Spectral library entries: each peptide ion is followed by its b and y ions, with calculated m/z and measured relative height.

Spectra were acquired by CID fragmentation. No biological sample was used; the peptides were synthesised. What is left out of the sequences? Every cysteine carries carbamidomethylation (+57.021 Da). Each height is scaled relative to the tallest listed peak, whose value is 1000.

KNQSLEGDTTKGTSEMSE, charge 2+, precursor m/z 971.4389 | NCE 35
  366.1329 (83) (y3)
  371.2037 (58) (b3)
  458.2358 (81) (b4)
  485.2133 (38) (y9²⁺)
  487.2329 (7) (b9²⁺)
  495.1755 (38) (y4)
  535.7372 (20) (y10²⁺)
  571.3198 (178) (b5)
  582.2076 (53) (y5)
  593.2506 (44) (y11²⁺)
  601.8042 (25) (b11²⁺)
  630.3149 (47) (b12²⁺)
  680.8388 (69) (b13²⁺)
  683.2552 (171) (y6)
  686.2827 (41) (y13²⁺)
  700.3624 (361) (b6)
  724.3548 (76) (b14²⁺)
  740.2767 (248) (y7)
  742.8247 (10) (y14²⁺)
  757.3839 (96) (b7)
  786.3407 (22) (y15²⁺)
  788.8761 (385) (b15²⁺)
  850.3700 (104) (y16²⁺)
  854.3964 (626) (b16²⁺)
  868.3717 (441) (y8)
  872.4108 (911) (b8)
  897.9124 (1000) (b17²⁺)
  907.3915 (440) (y17²⁺)
  973.4585 (12) (b9)
  1070.4670 (840) (y10)
  1074.5062 (466) (b10)
  1185.4940 (329) (y11)
  1202.6012 (896) (b11)
  1242.5154 (927) (y12)
  1259.6227 (91) (b12)
  1360.6703 (280) (b13)
  1371.5580 (474) (y13)
  1447.7023 (101) (b14)
  1484.6421 (168) (y14)
  1571.6741 (234) (y15)
  1576.7449 (79) (b15)
  1699.7327 (65) (y16)
  1707.7854 (10) (b16)
  1813.7756 (105) (y17)

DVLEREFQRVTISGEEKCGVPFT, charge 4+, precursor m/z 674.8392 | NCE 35
  215.1026 (12) (b2)
  267.1339 (31) (y2)
  328.1867 (24) (b3)
  364.1867 (893) (y3)
  445.2243 (263) (b7²⁺)
  457.2293 (20) (b4)
  458.5772 (13) (b11³⁺)
  463.2551 (28) (y4)
  469.2260 (10) (y8²⁺)
  496.2719 (23) (b12³⁺)
  509.2536 (16) (b8²⁺)
  520.2766 (15) (y5)
  525.2826 (115) (b13³⁺)
  533.7473 (9) (y9²⁺)
  544.2898 (43) (b14³⁺)
  562.2581 (36) (y10²⁺)
  587.3040 (111) (b15³⁺)
  587.3042 (111) (b9²⁺)
  603.3051 (70) (y16³⁺)
  605.7740 (79) (y11²⁺)
  613.3304 (68) (b5)
  630.3182 (123) (b16³⁺)
  636.8384 (180) (b10²⁺)
  652.3279 (82) (y17³⁺)
  662.3161 (264) (y12²⁺)
  680.3073 (8) (y6)
  687.3622 (81) (b11²⁺)
  695.3421 (49) (y18³⁺)
  742.3730 (78) (b6)
  743.9042 (738) (b12²⁺)
  745.3672 (221) (b19³⁺)
  747.3758 (51) (y19³⁺)
  762.3741 (52) (y14²⁺)
  778.3900 (44) (b20³⁺)
  787.4203 (305) (b13²⁺)
  790.3900 (96) (y20³⁺)
  808.4022 (76) (y7)
  810.7409 (231) (b21³⁺)
  815.9310 (113) (b14²⁺)
  828.0847 (62) (y21³⁺)
  840.4247 (63) (y15²⁺)
  880.4523 (717) (b15²⁺)
  889.4414 (72) (b7)
  904.4540 (45) (y16²⁺)
  937.4448 (24) (y8)
  944.9736 (1000) (b16²⁺)
  1009.0211 (162) (b17²⁺)
  1017.5000 (21) (b8)
  1042.5095 (6) (y18²⁺)
  1066.4874 (5) (y9)
  1117.5471 (17) (b19²⁺)
  1120.5601 (1) (y19²⁺)
  1167.0813 (10) (b20²⁺)
  1173.6011 (1) (b9)
  1210.5409 (2) (y11)
  1215.6078 (8) (b21²⁺)
  1241.6234 (2) (y21²⁺)
  1289.1420 (4) (b22²⁺)

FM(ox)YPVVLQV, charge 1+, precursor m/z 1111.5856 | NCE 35
  458.1744 (99) (b3)
  458.2973 (99) (y4)
  555.2272 (25) (b4)
  557.3657 (30) (y5)
  654.2956 (683) (b5)
  654.4185 (683) (y6)
  753.3640 (577) (b6)
  817.4818 (379) (y7)
  866.4481 (1000) (b7)
  994.5067 (840) (b8)

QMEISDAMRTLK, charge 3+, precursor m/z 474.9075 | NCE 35
  147.1128 (25) (y1)
  181.1259 (1) (y3²⁺)
  259.1765 (10) (y4²⁺)
  260.1064 (28) (b2)
  260.1969 (28) (y2)
  324.6967 (19) (y5²⁺)
  360.2153 (416) (y6²⁺)
  361.2445 (130) (y3)
  389.1489 (11) (b3)
  417.7287 (71) (y7²⁺)
  461.2448 (1000) (y8²⁺)
  502.2330 (7) (b4)
  517.7868 (447) (y9²⁺)
  531.7390 (7) (b9²⁺)
  582.2628 (550) (b10²⁺)
  582.3081 (550) (y10²⁺)
  589.2650 (15) (b5)
  638.8049 (91) (b11²⁺)
  647.8283 (38) (y11²⁺)
  648.3862 (37) (y5)
  704.2920 (156) (b6)
  719.4233 (9) (y6)
  775.3291 (7) (b7)
  834.4502 (6) (y7)
  906.3696 (1) (b8)
  921.4822 (3) (y8)
  1034.5663 (1) (y9)
  1062.4707 (1) (b9)

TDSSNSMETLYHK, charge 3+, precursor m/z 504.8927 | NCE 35
  147.1128 (2) (y1)
  217.0819 (110) (b2)
  224.1212 (2) (y3²⁺)
  280.6632 (3) (y4²⁺)
  284.1717 (4) (y2)
  304.1139 (8) (b3)
  331.1870 (23) (y5²⁺)
  391.1460 (2) (b4)
  395.7083 (11) (y6²⁺)
  447.2350 (16) (y3)
  461.2286 (15) (y7²⁺)
  504.7446 (1) (y8²⁺)
  505.1889 (1) (b5)
  560.3191 (7) (y4)
  561.7661 (76) (y9²⁺)
  592.2209 (5) (b6)
  605.2820 (76) (y10²⁺)
  648.7981 (1000) (y11²⁺)
  661.3668 (42) (y5)
  683.7827 (28) (b12²⁺)
  723.2614 (24) (b7)
  790.4094 (35) (y6)
  852.3040 (14) (b8)
  921.4499 (1) (y7)
  953.3517 (2) (b9)
  1008.4819 (2) (y8)
  1066.4358 (1) (b10)